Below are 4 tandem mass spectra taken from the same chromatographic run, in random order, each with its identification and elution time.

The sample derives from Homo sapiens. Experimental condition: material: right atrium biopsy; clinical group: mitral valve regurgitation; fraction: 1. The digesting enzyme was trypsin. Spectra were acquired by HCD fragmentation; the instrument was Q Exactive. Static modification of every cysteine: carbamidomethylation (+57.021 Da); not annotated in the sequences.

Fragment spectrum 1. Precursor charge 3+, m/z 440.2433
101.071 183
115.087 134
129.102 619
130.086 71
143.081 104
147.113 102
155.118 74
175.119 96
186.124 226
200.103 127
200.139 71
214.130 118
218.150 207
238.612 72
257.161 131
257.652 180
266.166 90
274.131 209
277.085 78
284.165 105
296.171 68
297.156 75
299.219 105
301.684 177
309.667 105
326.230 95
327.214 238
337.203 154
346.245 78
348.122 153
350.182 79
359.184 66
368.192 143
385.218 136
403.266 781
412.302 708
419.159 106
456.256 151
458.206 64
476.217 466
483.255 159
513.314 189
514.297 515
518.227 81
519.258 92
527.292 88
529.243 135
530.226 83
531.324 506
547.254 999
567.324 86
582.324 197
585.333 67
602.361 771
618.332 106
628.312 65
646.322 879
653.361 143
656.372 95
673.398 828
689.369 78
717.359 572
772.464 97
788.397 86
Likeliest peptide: KAM(ox)EAVAAQGKAK
ID confidence: secure
Labelled peaks: 147.113 = y1 | 218.150 = y2 | 346.245 = y3 | 403.266 = y4 | 531.324 = y5 | 266.166 = y5++ | 602.361 = y6 | 301.684 = y6++ | 673.398 = y7 | 337.203 = y7++ | 772.464 = y8 | 200.139 = b2 | 476.217 = b4 | 238.612 = b4++ | 547.254 = b5 | 274.131 = b5++ | 646.322 = b6 | 717.359 = b7 | 359.184 = b7++ | 788.397 = b8 | 129.102 = y1-H2O | 130.086 = y1-NH3 | 514.297 = y5-NH3 | 257.652 = y5-NH3++ | 585.333 = y6-NH3 | 656.372 = y7-NH3 | 458.206 = b4-H2O | 483.255 = b5-CH4SO | 529.243 = b5-H2O | 530.226 = b5-NH3 | 582.324 = b6-CH4SO | 628.312 = b6-H2O | 653.361 = b7-CH4SO | 350.182 = b7-H2O++ | 519.258 = a5 | 618.332 = a6 | 689.369 = a7 | 115.087 = internal AA-CO | 143.081 = internal AA | 186.124 = internal GK | 200.103 = internal AQ | 257.161 = internal GKA | 277.085 = internal M(ox)E | 348.122 = internal AM(ox)E | 385.218 = internal AQGK | 419.159 = internal AM(ox)EA | 101.071 = imm. Q
Elution time: 5.7 minutes

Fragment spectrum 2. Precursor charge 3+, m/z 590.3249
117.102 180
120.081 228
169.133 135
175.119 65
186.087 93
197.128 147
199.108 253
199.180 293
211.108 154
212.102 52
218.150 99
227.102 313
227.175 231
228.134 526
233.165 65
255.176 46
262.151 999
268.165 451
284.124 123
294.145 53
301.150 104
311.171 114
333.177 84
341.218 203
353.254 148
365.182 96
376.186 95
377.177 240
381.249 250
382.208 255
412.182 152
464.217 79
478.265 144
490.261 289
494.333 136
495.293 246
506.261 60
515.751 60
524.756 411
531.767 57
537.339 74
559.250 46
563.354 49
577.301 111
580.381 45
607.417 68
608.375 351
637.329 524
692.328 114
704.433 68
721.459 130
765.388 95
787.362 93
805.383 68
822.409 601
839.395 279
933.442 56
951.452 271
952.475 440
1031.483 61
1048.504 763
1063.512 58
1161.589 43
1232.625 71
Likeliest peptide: ILNPVAIPEGQFIDSR
ID confidence: secure
Labelled peaks: 175.119 = y1 | 262.151 = y2 | 377.177 = y3 | 490.261 = y4 | 637.329 = y5 | 765.388 = y6 | 822.409 = y7 | 951.452 = y8 | 1048.504 = y9 | 524.756 = y9++ | 1161.589 = y10 | 1232.625 = y11 | 227.175 = b2 | 341.218 = b3 | 537.339 = b5 | 608.375 = b6 | 721.459 = b7 | 805.383 = y7-NH3 | 933.442 = y8-H2O | 1031.483 = y9-NH3 | 515.751 = y9-H2O++ | 704.433 = b7-NH3 | 199.180 = a2 | 580.381 = a6 | 169.133 = internal PV-CO | 186.087 = internal GQ | 197.128 = internal PV | 199.108 = internal PE-CO | 212.102 = internal NP | 227.102 = internal PE | 228.134 = internal LN | 268.165 = internal PVA | 284.124 = internal PEG | 311.171 = internal NPV | 376.186 = internal FID | 381.249 = internal PVAI | 382.208 = internal NPVA | 412.182 = internal PEGQ | 559.250 = internal PEGQF | 120.081 = imm. F
Elution time: 53.5 minutes

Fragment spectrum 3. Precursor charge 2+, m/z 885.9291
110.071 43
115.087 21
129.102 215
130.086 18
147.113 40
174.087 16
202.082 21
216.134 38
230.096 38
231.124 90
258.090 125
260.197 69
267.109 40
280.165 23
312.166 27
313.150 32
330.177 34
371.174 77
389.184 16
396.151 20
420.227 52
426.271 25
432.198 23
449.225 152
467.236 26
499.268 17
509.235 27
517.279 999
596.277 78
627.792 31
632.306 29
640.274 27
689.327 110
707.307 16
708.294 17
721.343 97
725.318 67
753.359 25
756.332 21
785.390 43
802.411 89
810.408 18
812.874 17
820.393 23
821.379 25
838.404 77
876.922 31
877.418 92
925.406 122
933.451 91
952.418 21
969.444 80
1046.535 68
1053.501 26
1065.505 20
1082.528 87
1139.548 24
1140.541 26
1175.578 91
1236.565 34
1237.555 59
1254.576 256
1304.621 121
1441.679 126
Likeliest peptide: NSKHEELMLGDPCLK
ID confidence: secure
Labelled peaks: 147.113 = y1 | 260.197 = y2 | 420.227 = y3 | 517.279 = y4 | 632.306 = y5 | 689.327 = y6 | 802.411 = y7 | 933.451 = y8 | 1046.535 = y9 | 1175.578 = y10 | 1304.621 = y11 | 1441.679 = y12 | 721.343 = y12++ | 785.390 = y13++ | 202.082 = b2 | 330.177 = b3 | 467.236 = b4 | 596.277 = b5 | 725.318 = b6 | 838.404 = b7 | 969.444 = b8 | 1082.528 = b9 | 1139.548 = b10 | 1254.576 = b11 | 627.792 = b11++ | 756.332 = b13++ | 812.874 = b14++ | 129.102 = y1-H2O | 130.086 = y1-NH3 | 499.268 = y4-H2O | 312.166 = b3-H2O | 313.150 = b3-NH3 | 449.225 = b4-H2O | 707.307 = b6-H2O | 708.294 = b6-NH3 | 820.393 = b7-H2O | 821.379 = b7-NH3 | 952.418 = b8-NH3 | 1065.505 = b9-NH3 | 1236.565 = b11-H2O | 1237.555 = b11-NH3 | 174.087 = a2 | 810.408 = a7 | 876.922 = prec-H2O++ | 877.418 = prec-NH3++ | 216.134 = internal SK | 230.096 = internal PC-CO | 258.090 = internal PC | 267.109 = internal HE | 371.174 = internal PCL | 396.151 = internal HEE | 509.235 = internal HEEL | 110.071 = imm. H
Elution time: 28.6 minutes

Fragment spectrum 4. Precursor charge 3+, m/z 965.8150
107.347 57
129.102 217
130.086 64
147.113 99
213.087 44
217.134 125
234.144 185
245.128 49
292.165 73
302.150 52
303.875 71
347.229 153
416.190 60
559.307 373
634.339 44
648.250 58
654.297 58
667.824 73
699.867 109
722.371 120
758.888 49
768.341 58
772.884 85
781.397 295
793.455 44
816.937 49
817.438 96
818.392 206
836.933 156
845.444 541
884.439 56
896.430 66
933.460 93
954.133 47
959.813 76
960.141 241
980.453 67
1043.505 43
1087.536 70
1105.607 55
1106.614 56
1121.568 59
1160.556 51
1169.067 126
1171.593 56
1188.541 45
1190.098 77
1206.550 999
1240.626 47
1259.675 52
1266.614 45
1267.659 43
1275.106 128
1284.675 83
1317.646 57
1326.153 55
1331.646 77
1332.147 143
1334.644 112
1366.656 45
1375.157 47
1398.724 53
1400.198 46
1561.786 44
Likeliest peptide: PFGNTHNKFKLNYKPEEEYPDLSK
ID confidence: secure
Labelled peaks: 147.113 = y1 | 234.144 = y2 | 347.229 = y3 | 559.307 = y5 | 722.371 = y6 | 980.453 = y8 | 1206.550 = y10 | 1334.644 = y11 | 667.824 = y11++ | 1121.568 = y18++ | 1190.098 = y19++ | 1240.626 = y20++ | 1326.153 = y22++ | 884.439 = y22+++ | 933.460 = y23+++ | 245.128 = b2 | 302.150 = b3 | 416.190 = b4 | 654.297 = b6 | 768.341 = b7 | 896.430 = b8 | 1043.505 = b9 | 1171.593 = b10 | 1284.675 = b11 | 1398.724 = b12 | 699.867 = b12++ | 1561.786 = b13 | 781.397 = b13++ | 845.444 = b14++ | 1087.536 = b18++ | 1169.067 = b19++ | 1275.106 = b21++ | 1331.646 = b22++ | 1375.157 = b23++ | 129.102 = y1-H2O | 130.086 = y1-NH3 | 1188.541 = y10-H2O | 1267.659 = b11-NH3 | 772.884 = b13-NH3++ | 836.933 = b14-NH3++ | 1160.556 = b19-NH3++ | 1366.656 = b23-NH3++ | 217.134 = a2 | 959.813 = prec-H2O+++ | 960.141 = prec-NH3+++ | 213.087 = internal PD | 292.165 = internal YK | 648.250 = internal PEEEY | 1332.147 = b22++ iso1
Elution time: 34.9 minutes